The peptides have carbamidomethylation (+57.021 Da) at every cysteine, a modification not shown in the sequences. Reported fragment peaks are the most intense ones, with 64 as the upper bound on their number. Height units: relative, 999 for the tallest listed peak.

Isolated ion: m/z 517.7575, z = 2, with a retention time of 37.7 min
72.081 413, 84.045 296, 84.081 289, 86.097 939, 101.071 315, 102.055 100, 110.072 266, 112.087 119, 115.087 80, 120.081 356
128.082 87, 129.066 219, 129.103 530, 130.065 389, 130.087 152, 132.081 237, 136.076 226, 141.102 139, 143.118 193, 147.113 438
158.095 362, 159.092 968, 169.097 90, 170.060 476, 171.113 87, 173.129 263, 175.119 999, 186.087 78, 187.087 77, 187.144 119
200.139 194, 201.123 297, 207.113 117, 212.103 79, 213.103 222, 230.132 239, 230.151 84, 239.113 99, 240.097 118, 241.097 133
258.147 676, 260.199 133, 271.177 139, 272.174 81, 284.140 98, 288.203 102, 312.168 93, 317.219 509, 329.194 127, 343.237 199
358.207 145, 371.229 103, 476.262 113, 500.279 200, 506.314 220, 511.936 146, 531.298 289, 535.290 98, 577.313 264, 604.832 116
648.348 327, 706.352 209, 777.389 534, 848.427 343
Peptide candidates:
1) WAAETFGPR (confidence 99%)
PTMs: none; Calculated monoisotopic mass: 1033.4981 Da; Intensity explained: 32%; Backbone bonds with an ion: 8 of 8; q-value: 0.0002; From protein: Adenosine 5'-phosphosulfate reductase (cysH, A0ABY6IES0); Residues: 32-40; Observed mass: 1033.500 Da; Order taken from the database: none
Assigned peaks:
m/z 84.045: Imm-E-H2O
m/z 102.055: Imm-E
m/z 112.087: Imm-R-NH3
m/z 120.081: Imm-F
m/z 158.095: y1-NH3
m/z 159.092: Imm-W
m/z 175.119: y1
m/z 230.132: a2
m/z 272.174: y2
m/z 312.168: y3-NH3
m/z 329.194: y3
m/z 476.262: y4
m/z 577.313: y5
m/z 706.352: y6
m/z 777.389: y7
m/z 848.427: y8

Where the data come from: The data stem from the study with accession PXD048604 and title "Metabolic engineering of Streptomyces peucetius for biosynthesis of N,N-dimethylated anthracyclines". In terms of species, the sample is from Streptomyces peucetius subsp. caesius. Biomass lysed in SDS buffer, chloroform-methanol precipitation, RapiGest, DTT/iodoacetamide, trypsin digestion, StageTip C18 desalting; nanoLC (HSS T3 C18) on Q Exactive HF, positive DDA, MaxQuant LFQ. Digestion protease: trypsin. Precursors were fragmented using HCD; instrument: Q Exactive HF.